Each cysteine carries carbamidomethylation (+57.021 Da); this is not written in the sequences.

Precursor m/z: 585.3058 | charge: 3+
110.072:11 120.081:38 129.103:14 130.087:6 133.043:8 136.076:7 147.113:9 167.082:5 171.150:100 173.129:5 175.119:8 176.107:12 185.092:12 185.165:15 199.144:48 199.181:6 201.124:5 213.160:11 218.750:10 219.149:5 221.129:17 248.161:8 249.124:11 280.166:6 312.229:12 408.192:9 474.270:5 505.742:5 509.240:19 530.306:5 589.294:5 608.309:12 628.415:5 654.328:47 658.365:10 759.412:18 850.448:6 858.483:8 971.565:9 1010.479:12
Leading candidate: VVFTPSICK[GG]VTCTK, 0.99
Bond coverage: 9 of 13
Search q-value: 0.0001
Protein's organism: Homo sapiens
Precursor neutral mass: 1752.896 Da
Explained peaks: 147.113 (y1) | 248.161 (y2) | 408.192 (y3) | 509.240 (y4) | 608.309 (y5) | 850.448 (y6) | 1010.479 (y7) | 505.742 (y7^2) | 654.328 (y10^2) | 199.144 (b2) | 129.103 (y1-H2O) | 130.087 (y1-NH3) | 171.150 (a2) | 167.082 (PS-H2O internal) | 173.129 (SI-CO internal) | 185.092 (PS internal) | 201.124 (SI internal) | 221.129 (FT-CO internal) | 249.124 (FT internal) | 120.081 (immonium F) | 133.043 (immonium C(cam))

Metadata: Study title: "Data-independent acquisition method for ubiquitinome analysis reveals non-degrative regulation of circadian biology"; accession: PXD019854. In terms of species, the sample is from Homo sapiens. Recorded for this sample: strain: U2OS; material: cells; treatment: MG132 (proteasome inhibitor); dose: 10 µM; time: 4 h; medium: DMEM with 10% fetal bovine serum; extract: diGly (K-ε-GG) antibody enrichment; fraction: pool P2. Proteolytic enzyme: trypsin. Measured on Q Exactive (HCD).